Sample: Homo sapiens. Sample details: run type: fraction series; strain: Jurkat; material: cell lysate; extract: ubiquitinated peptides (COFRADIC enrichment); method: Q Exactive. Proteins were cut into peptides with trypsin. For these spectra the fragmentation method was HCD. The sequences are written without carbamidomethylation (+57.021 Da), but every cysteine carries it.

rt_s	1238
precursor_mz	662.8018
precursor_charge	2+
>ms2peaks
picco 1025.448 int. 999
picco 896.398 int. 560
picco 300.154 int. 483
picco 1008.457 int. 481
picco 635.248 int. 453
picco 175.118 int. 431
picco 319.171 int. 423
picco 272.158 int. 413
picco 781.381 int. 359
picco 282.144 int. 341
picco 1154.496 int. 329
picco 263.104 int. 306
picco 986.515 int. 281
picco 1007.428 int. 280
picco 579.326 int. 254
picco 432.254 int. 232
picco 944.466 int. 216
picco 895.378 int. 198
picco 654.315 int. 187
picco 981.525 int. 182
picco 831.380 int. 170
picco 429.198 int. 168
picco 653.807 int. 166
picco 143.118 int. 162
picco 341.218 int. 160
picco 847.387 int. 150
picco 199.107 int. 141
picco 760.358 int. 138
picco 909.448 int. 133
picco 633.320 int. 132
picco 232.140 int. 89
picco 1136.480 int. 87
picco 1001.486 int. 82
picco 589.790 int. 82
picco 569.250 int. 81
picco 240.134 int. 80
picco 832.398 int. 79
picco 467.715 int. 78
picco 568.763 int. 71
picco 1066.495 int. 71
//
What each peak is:
* 175.118 = y1 +R
* 232.140 = y2 +G
* 319.171 = y3 +S
* 432.254 = y4 +I
* 579.326 = y5 +F
* 781.381 = y7 +SD
* 896.398 = y8 +D
* 1025.448 = y9 +E
* 1154.496 = y10 +E
* 300.154 = b2 +[+42.0106]-KE
* 429.198 = b3 +E
* 1007.428 = y9-18
* 1136.480 = y10-18
* 282.144 = b2-18
* 143.118 = a1
* 272.158 = a2
* 653.807 = precursor-18(2+)
Interpretation: [+42.0106]-KEEDSDFISGR
P(correct): 99%
Formula: C55H85N15O23 | Calculated monoisotopic mass: 1323.5943 Da | Intensity explained: 59% | Cleavages seen: 9 of 10 | From protein: Msx2-interacting protein (SPEN, Q96T58) | Residues: 1549-1559 | Taxon: Homo sapiens | Observed mass: 1323.589 Da | Order not fixed by the main ion series: S5-D6